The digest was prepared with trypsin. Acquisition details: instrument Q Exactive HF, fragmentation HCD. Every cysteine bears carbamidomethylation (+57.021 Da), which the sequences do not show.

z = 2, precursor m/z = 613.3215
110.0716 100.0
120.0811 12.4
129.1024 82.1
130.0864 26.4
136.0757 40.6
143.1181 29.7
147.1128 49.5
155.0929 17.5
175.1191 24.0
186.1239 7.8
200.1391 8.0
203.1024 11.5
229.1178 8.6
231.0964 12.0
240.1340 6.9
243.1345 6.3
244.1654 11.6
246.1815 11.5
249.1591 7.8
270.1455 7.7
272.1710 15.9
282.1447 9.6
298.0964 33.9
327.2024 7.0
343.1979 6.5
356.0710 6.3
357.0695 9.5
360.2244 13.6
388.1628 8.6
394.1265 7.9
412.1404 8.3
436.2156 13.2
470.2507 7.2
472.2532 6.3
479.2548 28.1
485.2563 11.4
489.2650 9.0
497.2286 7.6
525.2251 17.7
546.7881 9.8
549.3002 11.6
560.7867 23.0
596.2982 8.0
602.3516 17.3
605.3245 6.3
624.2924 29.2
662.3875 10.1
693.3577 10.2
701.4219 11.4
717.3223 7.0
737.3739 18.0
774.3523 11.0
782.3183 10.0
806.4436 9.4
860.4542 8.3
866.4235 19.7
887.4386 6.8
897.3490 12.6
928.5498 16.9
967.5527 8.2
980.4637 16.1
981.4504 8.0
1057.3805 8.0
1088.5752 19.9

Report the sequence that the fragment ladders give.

Precursor record: m/z 613.3215 | charge 2+ | neutral mass 1224.628 Da.

We read the y series from the C-terminus, starting from water plus a proton (19.018):
y1 147.1128: +128.0950 = K
y2 246.1815: +99.0687 = V
y3 360.2244: +114.0429 = N
y4 489.2650: +129.0406 = E
y5 602.3516: +113.0866 = L/I
y6 701.4219: +99.0703 = V
y8 928.5498: +227.1279 = a gap that could be A + R, or L/I + N, or Q + V
y9 1088.5752: +160.0254 = C(+57.02)
Last y ion to whole peptide (MH+): 137.06 = H

b ions in order from the N-terminus, measured from a proton (1.007):
b2 298.0964: +297.0891 = a gap that could be C(+57.02) + H
b3 412.1404: +114.0440 = N
b4 525.2251: +113.0847 = L/I
b5 624.2924: +99.0673 = V
b6 737.3739: +113.0815 = L/I
b7 866.4235: +129.0496 = E
b8 980.4637: +114.0402 = N
Whole peptide (MH+, less water) minus the last b ion: 227.16 = a gap that could be K + V

Answer: the peptide is HCNIVLENVK, with calculated mass 1224.628 Da. The mass differences alone cannot distinguish L from I.

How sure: 99%
Interpreted peaks:
y1 147.11
y2 246.18
y3 360.22
y4 489.27
y5 602.35
y6 701.42
y8 928.55
y9 1088.58
b2 298.10
b3 412.14
b4 525.23
b5 624.29
b6 737.37
b7 866.42
b8 980.46
y1-H2O 129.10
y1-NH3 130.09
y3-NH3 343.20
b3-H2O 394.13
a4 497.23
a5 596.30
internal-LE 243.13
internal-NIV 327.20
internal-CNI 388.16
imm. H 110.07